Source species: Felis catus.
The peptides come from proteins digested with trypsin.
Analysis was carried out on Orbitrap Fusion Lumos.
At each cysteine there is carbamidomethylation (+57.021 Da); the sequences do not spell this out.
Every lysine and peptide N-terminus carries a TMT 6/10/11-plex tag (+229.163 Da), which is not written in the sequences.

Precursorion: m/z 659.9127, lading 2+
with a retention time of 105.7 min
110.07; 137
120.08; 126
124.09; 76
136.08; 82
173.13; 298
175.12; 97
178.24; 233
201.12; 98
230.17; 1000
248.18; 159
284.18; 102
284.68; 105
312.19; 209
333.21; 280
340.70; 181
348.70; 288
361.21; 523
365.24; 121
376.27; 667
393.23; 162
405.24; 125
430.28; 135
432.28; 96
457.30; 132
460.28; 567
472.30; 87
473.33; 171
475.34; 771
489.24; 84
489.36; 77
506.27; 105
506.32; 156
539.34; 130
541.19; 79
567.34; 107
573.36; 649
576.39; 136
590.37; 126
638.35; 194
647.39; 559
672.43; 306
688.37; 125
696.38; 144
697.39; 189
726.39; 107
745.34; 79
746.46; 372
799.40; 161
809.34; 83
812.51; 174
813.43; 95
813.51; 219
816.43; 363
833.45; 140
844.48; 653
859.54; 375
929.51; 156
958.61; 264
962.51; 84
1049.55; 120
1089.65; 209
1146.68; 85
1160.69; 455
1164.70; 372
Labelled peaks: whole tag at 230.17, a1 at 333.21, b1 at 361.21, y1 at 376.27, a2 at 432.28, b2 at 460.28, y2 at 475.34, b3 at 573.36, y3 at 590.37, y4 at 647.39, b4 at 672.43, y5 at 746.46, b6 at 844.48, y6 at 859.54, y7 at 958.61
Match: MVLVGDVK
Certainty: very high
Elemental formula: C54[13C]8H109N11[15N]2O15S; Calculated mass: 1317.8096 Da; Precursor error: +1.0 ppm; Bond coverage: 7 of 7; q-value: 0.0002; Measured neutral mass: 1317.811 Da; Order taken from the database: none